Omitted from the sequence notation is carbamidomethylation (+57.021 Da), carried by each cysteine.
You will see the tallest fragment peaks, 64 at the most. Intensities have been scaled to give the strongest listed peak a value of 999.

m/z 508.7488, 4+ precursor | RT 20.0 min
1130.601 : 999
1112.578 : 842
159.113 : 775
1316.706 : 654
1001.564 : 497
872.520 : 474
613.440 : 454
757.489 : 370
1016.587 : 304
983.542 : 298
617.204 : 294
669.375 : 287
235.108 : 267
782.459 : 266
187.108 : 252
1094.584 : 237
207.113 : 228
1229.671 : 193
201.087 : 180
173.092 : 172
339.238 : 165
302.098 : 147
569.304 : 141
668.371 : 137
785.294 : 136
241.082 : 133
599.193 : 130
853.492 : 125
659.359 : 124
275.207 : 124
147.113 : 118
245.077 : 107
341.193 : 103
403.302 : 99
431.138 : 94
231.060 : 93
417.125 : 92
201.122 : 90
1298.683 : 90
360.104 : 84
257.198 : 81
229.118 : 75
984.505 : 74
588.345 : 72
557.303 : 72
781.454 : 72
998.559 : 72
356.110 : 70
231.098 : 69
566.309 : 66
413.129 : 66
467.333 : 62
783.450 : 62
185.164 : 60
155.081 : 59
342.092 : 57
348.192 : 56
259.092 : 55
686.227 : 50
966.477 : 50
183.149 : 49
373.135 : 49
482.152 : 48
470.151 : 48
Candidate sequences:
1) AEDDEGVSVEEDGSPLKKK (almost certain)
PTMs: none
Formula: C84H138N22O36
Calculated monoisotopic mass: 2030.9644 Da
Intensity explained: 63%
Cleavages seen: 13 of 18
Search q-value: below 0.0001
Protein: Alpha-mannosidase (SMACR_00353, A0A8S8ZHH8)
Organism: Sordaria macrospora
Order taken from the database: A1-E2, E5-G6, G13-S14, P15-L16
Fragment assignments:
m/z 147.11: y1+
m/z 159.11: int(VS-CO)
m/z 173.09: a2+
m/z 187.11: int(VS)
m/z 201.09: b2+
m/z 201.12: int(VE-CO)
m/z 229.12: int(VE)
m/z 231.06: int(DD)
m/z 231.10: int(EE-CO)
m/z 241.08: int(EE-H2O)
m/z 245.08: int(ED)
m/z 257.20: y2-H2O+
m/z 259.09: int(EE)
m/z 275.21: y2+
m/z 302.10: int(DEG)
m/z 339.24: int(PLK)
m/z 342.09: int(EDD-H2O)
m/z 360.10: int(EDD)
m/z 403.30: y3+
m/z 413.13: b4-H2O+
m/z 417.13: int(DDEG)
m/z 431.14: b4+
m/z 467.33: int(PLKK)
m/z 599.19: b6-H2O+
m/z 613.44: y5+
m/z 617.20: b6+
m/z 757.49: y7+
m/z 785.29: b8-H2O+
m/z 872.52: y8+
m/z 1001.56: y9+
m/z 1130.60: y10+
m/z 1229.67: y11+
m/z 1298.68: y12-H2O+
m/z 1316.71: y12+
Probable co-eluting peptide: YAIVIDHGK (2+, m/z 508.28): b2+ 235.11, y3+ 341.19, b3+ 348.19, y5+ 569.30, y6+ 668.37, y7+ 781.45

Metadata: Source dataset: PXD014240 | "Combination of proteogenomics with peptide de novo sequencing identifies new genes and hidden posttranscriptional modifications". The biological material was derived from Sordaria macrospora. Experimental condition: strain: R19027 (wild type); genotype: wild type; genome: PRJNA391581; material: mycelium; time: 7 days; medium: BMM liquid medium; method: trypsin digestion, pH 8. Cleaved with trypsin.